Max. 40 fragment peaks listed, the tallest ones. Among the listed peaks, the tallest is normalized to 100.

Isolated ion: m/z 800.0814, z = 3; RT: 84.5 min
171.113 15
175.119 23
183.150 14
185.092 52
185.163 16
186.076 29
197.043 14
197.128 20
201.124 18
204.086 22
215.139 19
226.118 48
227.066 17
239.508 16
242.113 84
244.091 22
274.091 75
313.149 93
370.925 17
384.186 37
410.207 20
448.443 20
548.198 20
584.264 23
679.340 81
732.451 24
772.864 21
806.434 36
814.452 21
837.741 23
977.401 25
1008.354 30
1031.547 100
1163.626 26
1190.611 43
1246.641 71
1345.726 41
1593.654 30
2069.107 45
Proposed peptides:
1) [Acetyl]-AAGAAEAAAVVEVGSAPQFEELLR	90%
Molecular formula: C105H168N28O36
Monoisotopic mass: 2397.2176 Da
Precursor error: +2.0 ppm
Share of listed intensity explained: 43%
Backbone bonds with an ion: 9 of 23
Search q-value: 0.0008
Protein: Glutaredoxin 3 (GLRX3, A0A8I3SBI2)
Protein's organism: Canis lupus
Observed mass: 2397.222 Da
Stretches of unproven order: A1-A2, E6-A7, A8-V13, G14-A16, P17-Q18, F19-L23
Assigned peaks:
175.119 → y(1)
806.434 → y(6)
1031.547 → y(8)
1246.641 → y(11)
185.092 → b(2)
242.113 → b(3)
313.149 → b(4)
384.186 → b(5)
584.264 → b(7)
171.113 → AV internal
226.118 → PQ internal

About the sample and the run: Sample organism: Canis lupus familiaris. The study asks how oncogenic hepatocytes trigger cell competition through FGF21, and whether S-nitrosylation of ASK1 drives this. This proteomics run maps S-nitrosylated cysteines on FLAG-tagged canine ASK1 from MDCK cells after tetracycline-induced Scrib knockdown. Experimental condition: strain: MDCK; material: cells; genotype: FLAG-tagged ASK1 stable expression with tetracycline-inducible Scrib shRNA; extract: biotin switch, anti-FLAG immunoprecipitation of ASK1, trypsin digest. The protease here was trypsin. Tandem mass spectra were obtained on Q Exactive.